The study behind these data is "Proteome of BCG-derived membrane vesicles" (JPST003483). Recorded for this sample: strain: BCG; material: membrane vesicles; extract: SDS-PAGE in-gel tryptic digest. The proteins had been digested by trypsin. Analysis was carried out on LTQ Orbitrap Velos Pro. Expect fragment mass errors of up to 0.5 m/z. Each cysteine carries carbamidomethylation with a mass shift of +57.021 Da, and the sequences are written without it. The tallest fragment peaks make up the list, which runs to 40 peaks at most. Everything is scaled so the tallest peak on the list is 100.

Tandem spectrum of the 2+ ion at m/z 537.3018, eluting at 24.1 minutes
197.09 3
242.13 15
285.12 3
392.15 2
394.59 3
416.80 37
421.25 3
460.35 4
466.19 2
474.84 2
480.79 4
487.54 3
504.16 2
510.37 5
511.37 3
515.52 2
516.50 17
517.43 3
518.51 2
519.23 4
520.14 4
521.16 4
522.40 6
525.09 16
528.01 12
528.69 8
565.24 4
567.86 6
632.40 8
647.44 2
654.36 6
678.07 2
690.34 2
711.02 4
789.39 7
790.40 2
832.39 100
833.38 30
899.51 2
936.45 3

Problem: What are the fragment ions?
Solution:
242.13  b2
416.80  y7 2+
466.19  y3
480.79  y8 2+
528.01  parent-H2O 2+
565.24  y4
832.39  y7
833.38  y7 iso1
899.51  b8

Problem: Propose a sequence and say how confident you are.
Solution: LKPGIVMCR
Conf.: 0.99

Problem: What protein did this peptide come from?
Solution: Bacterioferritin BfrA (bfr, P9WPQ9), residues 101 to 109.

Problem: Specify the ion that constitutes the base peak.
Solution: Assignment for m/z 832.39: y7, i.e. the last 7 residues (PGIVMCR), charge 1+.

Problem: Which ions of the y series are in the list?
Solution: y3, y4, y7 and y8.